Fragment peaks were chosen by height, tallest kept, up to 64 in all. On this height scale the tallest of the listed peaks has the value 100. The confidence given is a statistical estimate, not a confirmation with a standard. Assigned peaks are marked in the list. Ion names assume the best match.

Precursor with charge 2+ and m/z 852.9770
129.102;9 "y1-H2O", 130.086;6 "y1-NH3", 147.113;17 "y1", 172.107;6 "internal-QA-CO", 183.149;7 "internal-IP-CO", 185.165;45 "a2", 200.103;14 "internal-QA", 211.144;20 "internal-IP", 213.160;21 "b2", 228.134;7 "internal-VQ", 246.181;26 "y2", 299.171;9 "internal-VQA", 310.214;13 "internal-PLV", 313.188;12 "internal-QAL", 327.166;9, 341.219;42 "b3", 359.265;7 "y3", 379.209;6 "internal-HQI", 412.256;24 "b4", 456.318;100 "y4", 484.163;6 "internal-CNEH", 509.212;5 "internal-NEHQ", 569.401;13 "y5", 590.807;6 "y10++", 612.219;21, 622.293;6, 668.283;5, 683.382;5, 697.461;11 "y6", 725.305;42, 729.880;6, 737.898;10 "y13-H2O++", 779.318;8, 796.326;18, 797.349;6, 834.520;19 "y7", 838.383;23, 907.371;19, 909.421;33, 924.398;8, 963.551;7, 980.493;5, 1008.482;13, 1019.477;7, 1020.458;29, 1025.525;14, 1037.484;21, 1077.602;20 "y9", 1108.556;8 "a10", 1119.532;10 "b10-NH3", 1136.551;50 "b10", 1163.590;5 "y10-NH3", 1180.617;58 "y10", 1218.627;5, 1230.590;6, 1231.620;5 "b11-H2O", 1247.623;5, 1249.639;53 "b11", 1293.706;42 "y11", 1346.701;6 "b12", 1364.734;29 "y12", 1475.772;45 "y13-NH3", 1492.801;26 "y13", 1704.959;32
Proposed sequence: LVQALCNEHQIPLVK
Estimated confidence: very strong
Molecular formula: C76H129N21O21S | Theoretical neutral mass: 1703.9393 Da | Precursor mass error: +0.1 ppm | Explained intensity: 70% | Bond coverage: 12 of 14 | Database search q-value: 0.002 | Precursor neutral mass: 1703.939 Da

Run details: Species in the dataset: Spodoptera frugiperda and Trichoplusia ni. The sample: strain: High Five; material: cells; extract: tryptic peptides, high pH reversed-phase prefractionated; method: MaxQuant Andromeda peak list, HCD FTMS. For digestion, trypsin was used. These are deconvoluted peaks, so an ion of higher charge, the precursor included, can appear at its 1+ m/z.